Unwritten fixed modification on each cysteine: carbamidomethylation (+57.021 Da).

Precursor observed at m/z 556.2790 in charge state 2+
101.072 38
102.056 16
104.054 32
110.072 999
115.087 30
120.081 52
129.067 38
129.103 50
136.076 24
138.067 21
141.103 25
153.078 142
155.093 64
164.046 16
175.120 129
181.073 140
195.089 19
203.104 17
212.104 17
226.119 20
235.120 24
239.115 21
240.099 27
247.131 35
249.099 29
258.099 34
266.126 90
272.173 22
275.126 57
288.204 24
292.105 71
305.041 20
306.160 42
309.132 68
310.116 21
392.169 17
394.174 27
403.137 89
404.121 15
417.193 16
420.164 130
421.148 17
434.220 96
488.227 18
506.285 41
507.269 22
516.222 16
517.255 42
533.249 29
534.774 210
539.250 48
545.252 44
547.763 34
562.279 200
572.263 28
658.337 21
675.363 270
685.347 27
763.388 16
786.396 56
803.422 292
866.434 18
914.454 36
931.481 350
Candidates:
1. (+43.01)-HQQLQQMR, 99%
PTMs: carbamylation on the N-terminus; Share of listed intensity explained: 69%; Bond coverage: 7 of 7; Source protein: E3 ubiquitin-protein ligase TRIM33 (TRIM33, Q9UPN9); Taxon: Homo sapiens; Measured neutral mass: 1110.543 Da; Residues the ladder does not order: none
Assignments:
110.072 Imm-H
931.481 y7
803.422 y6
675.363 y5
562.279 y4
153.078 a1
181.073 b1
420.164 b3-NH3
175.120 y1
434.220 y3
292.105 b2-NH3
309.132 b2
786.396 y6-NH3
545.252 y4-NH3
306.160 y2
101.072 Imm-Q
914.454 y7-NH3
547.763 p-NH3²⁺
104.054 Imm-M
533.249 b4-NH3
658.337 y5-NH3
417.193 y3-NH3

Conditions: This one is from Homo sapiens. U2OS cells expressing lysine-deficient tagged SUMO; SUMO conjugates purified, digested, SUMO-modified peptides enriched and analysed unfractionated and in fractions by nanoLC-MS/MS on a Q Exactive HF. Recorded for this sample: strain: U2OS; material: cells; method: Q Exactive HF; fraction: F2. Proteins were cut into peptides with trypsin. Acquired with HCD fragmentation.